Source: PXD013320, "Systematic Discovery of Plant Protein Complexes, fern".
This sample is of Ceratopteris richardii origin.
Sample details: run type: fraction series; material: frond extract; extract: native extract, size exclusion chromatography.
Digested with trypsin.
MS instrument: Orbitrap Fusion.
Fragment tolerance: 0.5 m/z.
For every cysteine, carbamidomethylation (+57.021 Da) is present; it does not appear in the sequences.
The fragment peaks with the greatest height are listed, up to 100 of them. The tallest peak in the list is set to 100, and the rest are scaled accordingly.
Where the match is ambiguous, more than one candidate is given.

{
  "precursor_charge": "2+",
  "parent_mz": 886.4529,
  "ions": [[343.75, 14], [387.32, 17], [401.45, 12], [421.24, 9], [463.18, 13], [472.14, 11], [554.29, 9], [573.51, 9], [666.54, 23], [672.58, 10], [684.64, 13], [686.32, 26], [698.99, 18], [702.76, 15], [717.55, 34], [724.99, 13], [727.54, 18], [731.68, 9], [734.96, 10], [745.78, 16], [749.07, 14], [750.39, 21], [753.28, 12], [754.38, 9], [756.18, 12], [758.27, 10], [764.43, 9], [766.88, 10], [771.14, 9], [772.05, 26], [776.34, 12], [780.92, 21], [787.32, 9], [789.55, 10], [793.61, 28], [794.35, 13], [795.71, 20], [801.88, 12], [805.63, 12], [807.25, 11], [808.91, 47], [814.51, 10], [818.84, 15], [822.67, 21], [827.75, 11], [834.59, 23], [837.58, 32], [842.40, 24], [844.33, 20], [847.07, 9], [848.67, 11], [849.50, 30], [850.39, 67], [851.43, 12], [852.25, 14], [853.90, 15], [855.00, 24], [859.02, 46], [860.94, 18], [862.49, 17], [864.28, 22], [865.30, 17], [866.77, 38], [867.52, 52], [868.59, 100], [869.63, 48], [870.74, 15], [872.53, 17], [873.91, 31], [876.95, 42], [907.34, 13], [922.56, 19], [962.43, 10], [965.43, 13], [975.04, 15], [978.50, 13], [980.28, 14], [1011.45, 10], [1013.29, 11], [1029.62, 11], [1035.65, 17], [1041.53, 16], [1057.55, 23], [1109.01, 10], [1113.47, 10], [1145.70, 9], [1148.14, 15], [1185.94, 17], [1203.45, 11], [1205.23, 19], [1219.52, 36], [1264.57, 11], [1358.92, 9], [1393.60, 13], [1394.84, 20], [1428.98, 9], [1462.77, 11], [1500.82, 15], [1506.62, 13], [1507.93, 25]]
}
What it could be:
1) HQIETQIQQINEYK, probability 99%
Modified residues: none
Monoisotopic mass: 1770.8901 Da
Precursor mass error: +0.7 ppm
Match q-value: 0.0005
From protein: Glycosyltransferase (KP509_13G078700, A0A8T2TMQ0)
Location: 226-239
Precursor neutral mass: 1770.891 Da
Residues the ladder does not order: H1-Q2, T5-Q6, Q9-I10, N11-E12, Y13-K14
Peak annotations: 776.34 [y6-H2O+], 794.35 [y6+], 850.39 [b7+], 851.43 [b7+ iso1], 876.95 [prec-H2O++], 922.56 [y7+], 978.50 [b8+], 1035.65 [y8+], 1219.52 [b10+], 1264.57 [y10+], 1393.60 [y11+], 1462.77 [b12+], 1506.62 [y12+]